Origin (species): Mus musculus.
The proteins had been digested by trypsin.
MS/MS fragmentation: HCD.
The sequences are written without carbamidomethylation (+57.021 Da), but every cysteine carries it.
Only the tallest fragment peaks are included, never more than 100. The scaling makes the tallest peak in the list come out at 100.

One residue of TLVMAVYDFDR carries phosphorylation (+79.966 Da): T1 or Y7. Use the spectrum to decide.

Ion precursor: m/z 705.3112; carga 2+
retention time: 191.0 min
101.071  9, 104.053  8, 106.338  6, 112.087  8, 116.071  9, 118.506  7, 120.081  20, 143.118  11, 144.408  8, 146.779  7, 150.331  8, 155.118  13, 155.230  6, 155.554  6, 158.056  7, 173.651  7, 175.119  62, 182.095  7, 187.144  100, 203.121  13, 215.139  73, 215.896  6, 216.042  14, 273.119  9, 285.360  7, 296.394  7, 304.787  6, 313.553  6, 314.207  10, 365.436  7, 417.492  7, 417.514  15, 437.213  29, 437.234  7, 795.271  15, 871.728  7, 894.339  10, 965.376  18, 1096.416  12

With the modification at Y7, the peptide reads TLVMAVY[Phospho]DFDR. The observation of b2 at 215.139, y5 at 795.271 and y7 at 965.376 is consistent with Y7 and inconsistent with T1.

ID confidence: 99%
Peak identities: 187.144 = a2, 215.139 = b2, 175.119 = y1, 437.213 = y3, 120.081 = immonium F, 965.376 = y7, 795.271 = y5, 216.042 = immonium Y(ph), 1096.416 = y8, 314.207 = b3, 894.339 = y6, 273.119 = y2-17, 104.053 = immonium M, 112.087 = immonium R-17